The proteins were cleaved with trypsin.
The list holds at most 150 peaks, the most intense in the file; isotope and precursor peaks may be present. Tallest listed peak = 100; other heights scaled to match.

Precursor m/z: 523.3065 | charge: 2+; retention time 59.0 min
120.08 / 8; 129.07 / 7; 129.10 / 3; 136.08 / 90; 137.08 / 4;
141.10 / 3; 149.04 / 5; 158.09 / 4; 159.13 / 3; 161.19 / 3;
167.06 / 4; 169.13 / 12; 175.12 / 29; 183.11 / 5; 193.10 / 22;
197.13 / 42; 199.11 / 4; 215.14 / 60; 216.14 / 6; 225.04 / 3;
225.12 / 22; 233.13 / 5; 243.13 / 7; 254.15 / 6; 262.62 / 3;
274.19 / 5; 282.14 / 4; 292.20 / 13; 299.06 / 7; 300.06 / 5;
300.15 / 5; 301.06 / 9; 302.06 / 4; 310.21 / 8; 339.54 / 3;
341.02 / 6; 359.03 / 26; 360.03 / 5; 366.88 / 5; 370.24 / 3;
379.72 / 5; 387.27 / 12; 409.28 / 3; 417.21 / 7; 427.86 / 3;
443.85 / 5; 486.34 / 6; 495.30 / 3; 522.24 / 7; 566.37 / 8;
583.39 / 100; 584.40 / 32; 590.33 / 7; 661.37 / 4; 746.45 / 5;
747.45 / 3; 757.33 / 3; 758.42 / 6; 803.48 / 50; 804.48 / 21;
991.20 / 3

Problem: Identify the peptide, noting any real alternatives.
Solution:
1. EIGYPVIVR, confident

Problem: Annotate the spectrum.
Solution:
Imm-Y: 136.08
Imm-Y 13C: 137.08
y1-NH3: 158.09
internal-PV-CO: 169.13
y1: 175.12
internal-PV: 197.13
a2: 215.14
a2 13C: 216.14
b2-H2O: 225.12
b2: 243.13
y2: 274.19
b3-H2O: 282.14
y5 2+: 292.20
b3: 300.15
internal-PVI: 310.21
y3-NH3: 370.24
y3: 387.27
internal-PVIV: 409.28
internal-GYPV: 417.21
y4: 486.34
y5-NH3: 566.37
y5: 583.39
y5 13C: 584.40
y6: 746.45
y7: 803.48
y7 13C: 804.48

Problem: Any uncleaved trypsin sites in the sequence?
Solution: Zero.

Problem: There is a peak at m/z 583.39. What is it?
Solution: The signal at m/z 583.39 is annotated y5: the last 5 residues (PVIVR), charge 1+.

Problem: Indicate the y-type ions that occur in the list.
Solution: y1, y2, y3, y4, y5, y6 and y7.